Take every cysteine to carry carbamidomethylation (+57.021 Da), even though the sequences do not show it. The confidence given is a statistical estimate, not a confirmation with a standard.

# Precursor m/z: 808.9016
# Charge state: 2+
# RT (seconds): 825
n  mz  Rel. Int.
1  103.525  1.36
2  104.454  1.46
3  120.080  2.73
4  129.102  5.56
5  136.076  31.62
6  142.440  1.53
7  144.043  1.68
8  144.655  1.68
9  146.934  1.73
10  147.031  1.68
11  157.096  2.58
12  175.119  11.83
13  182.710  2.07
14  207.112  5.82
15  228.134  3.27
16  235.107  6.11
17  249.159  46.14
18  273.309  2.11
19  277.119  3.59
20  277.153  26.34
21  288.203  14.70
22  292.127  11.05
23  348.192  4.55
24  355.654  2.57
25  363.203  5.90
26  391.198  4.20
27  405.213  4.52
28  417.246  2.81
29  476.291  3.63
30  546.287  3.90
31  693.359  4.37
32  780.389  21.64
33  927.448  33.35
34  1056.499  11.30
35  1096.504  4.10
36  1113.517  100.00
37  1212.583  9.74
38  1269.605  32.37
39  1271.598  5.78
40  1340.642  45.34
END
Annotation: 175.119 y1 +R | 288.203 y2 +I | 417.246 y3 +E | 546.287 y4 +E | 693.359 y5 +F | 780.389 y6 +S | 927.448 y7 +F | 1056.499 y8 +E | 1113.517 y9 +G | 1212.583 y10 +V | 1269.605 y11 +G | 1340.642 y12 +A | 277.153 b2 +IY | 348.192 b3 +A | 405.213 b4 +G | 1096.504 y9-NH3 | 249.159 a2 | 129.102 int. GV-CO | 157.096 int. GV | 207.112 int. YA-CO | 228.134 int. AGV | 235.107 int. YA | 277.119 int. EF | 292.127 int. YAG | 391.198 int. YAGV | 120.080 imm. F | 136.076 imm. Y
Proposed peptide: IYAGVGEFSFEEIR - 99%
PTMs: none
Chemical formula: C75H109N17O23
Calculated monoisotopic mass: 1615.7882 Da
Cleavages seen: 12 of 13
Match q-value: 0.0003

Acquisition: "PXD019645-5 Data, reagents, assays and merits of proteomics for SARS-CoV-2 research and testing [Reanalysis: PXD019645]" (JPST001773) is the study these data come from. Deep-scale proteomes of cell line models used in SARS-CoV-2 research (Calu-3, Caco-2, ACE2-transfected A549, Vero E6) and proteome changes upon viral infection of Vero E6 cells, reanalysed here. Digestion protease: trypsin. Instrument of acquisition: Orbitrap Fusion Lumos.